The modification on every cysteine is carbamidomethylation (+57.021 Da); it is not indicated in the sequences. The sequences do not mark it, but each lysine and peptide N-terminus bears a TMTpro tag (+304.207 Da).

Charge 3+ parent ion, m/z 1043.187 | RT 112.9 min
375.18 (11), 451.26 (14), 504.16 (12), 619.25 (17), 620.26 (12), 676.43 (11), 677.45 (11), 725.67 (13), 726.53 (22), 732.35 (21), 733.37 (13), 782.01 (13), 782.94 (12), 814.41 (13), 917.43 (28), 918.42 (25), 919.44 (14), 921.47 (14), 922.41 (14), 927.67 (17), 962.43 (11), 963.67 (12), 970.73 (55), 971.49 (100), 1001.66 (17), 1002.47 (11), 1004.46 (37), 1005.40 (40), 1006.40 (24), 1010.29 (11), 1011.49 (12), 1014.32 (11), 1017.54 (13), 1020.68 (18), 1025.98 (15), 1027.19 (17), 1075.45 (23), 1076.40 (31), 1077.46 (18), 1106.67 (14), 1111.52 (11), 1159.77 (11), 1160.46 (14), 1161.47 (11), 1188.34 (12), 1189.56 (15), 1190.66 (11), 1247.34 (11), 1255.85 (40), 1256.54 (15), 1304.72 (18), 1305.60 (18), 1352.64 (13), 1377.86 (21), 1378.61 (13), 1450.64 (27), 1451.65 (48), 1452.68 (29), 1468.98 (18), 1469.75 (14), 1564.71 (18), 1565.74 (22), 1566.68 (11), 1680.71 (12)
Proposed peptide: ASTLDEIADMVLDNM[Oxidation]IASGQLDESIR (almost certain)
Modifications: oxidation on M15
Elemental formula: C124[13C]7H220N32[15N]2O49S2
Calculated mass: 3126.5385 Da
Backbone bonds with an ion: 12 of 25
Species: Homo sapiens
Peaks accounted for: 375.18 = y3, 504.16 = y4, 619.25 = y5, 677.45 = b4, 732.35 = y6, 733.37 = y6 M+1, 917.43 = y8, 921.47 = b6, 970.73 = b15 2+, 1004.46 = y9, 1027.19 = b16 2+, 1075.45 = y10, 1189.56 = b20-H2O 2+, 1450.64 = b11, 1564.71 = y14

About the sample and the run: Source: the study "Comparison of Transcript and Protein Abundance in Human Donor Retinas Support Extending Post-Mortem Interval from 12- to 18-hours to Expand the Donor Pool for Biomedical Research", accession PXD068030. The sample comes from Homo sapiens. Recorded for this sample: material: retina (macular punch inferior to fovea); mixed in multiplex: post-mortem interval 12 h and 18 h, 7 donors; fraction: high pH fraction 24% acetonitrile. Peptides were produced with trypsin as the protease. Instrument and fragmentation method: Orbitrap Eclipse, CID. Expect fragment mass errors of up to 0.5 m/z.